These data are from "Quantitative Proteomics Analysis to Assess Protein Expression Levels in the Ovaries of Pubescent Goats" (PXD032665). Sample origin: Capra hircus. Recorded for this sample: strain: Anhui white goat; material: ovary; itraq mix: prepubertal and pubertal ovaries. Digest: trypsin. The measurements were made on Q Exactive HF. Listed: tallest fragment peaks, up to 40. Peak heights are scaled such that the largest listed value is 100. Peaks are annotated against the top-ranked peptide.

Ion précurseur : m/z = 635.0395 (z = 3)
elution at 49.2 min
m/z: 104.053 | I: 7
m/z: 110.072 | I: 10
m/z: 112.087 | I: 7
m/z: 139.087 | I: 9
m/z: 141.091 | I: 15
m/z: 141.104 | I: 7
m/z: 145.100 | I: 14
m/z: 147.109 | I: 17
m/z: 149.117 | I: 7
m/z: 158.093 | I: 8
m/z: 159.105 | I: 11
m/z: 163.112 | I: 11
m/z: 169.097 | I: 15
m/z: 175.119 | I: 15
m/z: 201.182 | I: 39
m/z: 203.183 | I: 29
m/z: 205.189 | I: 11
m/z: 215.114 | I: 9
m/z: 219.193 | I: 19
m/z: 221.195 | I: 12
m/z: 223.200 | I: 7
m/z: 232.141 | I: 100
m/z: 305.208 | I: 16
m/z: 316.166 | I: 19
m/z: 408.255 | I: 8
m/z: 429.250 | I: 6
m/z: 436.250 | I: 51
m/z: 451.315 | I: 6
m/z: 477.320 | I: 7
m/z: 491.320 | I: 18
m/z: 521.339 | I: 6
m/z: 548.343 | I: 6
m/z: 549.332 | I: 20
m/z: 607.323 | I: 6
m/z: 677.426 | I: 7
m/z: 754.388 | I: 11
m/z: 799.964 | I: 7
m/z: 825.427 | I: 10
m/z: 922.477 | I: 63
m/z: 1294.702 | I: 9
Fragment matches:
104.053 → imm M
112.087 → imm R-NH3
141.104 → int PA-CO
158.093 → y1-NH3
169.097 → int PA
175.119 → y1
215.114 → y2-NH3
232.141 → y2
316.166 → int PAF
408.255 → a1
429.250 → int PAFI
436.250 → b1
491.320 → b3++
521.339 → a2
549.332 → b2
607.323 → y5
754.388 → y6
825.427 → y7
922.477 → y8
ID: [+304.2054]-MLK[+304.2054]PAFIFDGR (0.99)
PTMs: an iTRAQ 8-plex tag on the N-terminus and an iTRAQ 8-plex tag on K3; Explained intensity: 59%; Bond coverage: 8 of 10; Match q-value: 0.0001; Neutral mass: 1902.097 Da; Order taken from the database: I7-D9